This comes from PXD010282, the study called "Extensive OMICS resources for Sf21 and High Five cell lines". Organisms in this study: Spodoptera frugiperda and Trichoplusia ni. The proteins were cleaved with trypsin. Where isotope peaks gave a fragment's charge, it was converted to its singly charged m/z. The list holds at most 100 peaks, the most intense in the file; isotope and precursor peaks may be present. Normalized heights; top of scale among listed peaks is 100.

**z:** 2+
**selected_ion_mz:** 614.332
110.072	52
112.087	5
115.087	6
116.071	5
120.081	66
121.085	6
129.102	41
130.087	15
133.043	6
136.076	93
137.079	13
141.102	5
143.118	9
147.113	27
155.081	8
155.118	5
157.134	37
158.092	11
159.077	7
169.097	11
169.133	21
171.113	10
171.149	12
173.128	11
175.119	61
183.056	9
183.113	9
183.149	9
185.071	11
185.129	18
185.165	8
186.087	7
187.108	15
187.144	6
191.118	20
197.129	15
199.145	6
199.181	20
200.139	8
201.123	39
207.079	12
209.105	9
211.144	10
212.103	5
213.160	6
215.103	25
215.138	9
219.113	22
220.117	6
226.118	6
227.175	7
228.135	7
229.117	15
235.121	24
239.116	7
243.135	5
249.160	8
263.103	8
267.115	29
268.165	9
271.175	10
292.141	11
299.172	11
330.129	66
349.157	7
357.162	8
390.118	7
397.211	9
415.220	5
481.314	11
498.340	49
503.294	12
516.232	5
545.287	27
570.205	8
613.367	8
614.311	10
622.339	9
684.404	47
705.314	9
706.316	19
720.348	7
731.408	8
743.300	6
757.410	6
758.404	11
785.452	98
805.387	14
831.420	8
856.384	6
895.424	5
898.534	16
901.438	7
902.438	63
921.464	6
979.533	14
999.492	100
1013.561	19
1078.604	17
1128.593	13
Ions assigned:
  785.452 y7+
  330.129 b3+
  175.119 y1+
  498.340 y4+
  684.404 y6+
  215.103 b2+
  1013.561 y9+
  898.534 y8+
  187.108 a2+
  1128.593 y10+
  158.092 y1-NH3+
  481.314 y4-NH3+
  271.175 y2-NH3+
  397.211 internal GEPL
  112.087 imm(R-NH3)
Candidate: VDDITGEPLIR
Confidence: 99%
Modifications: none | Monoisotopic mass: 1226.6507 Da | Backbone bonds with an ion: 7 of 10 | Observed mass: 1226.649 Da | Cleavage: one end was not made by the enzyme | Order not fixed by the main ion series: G6-E7, P8-I10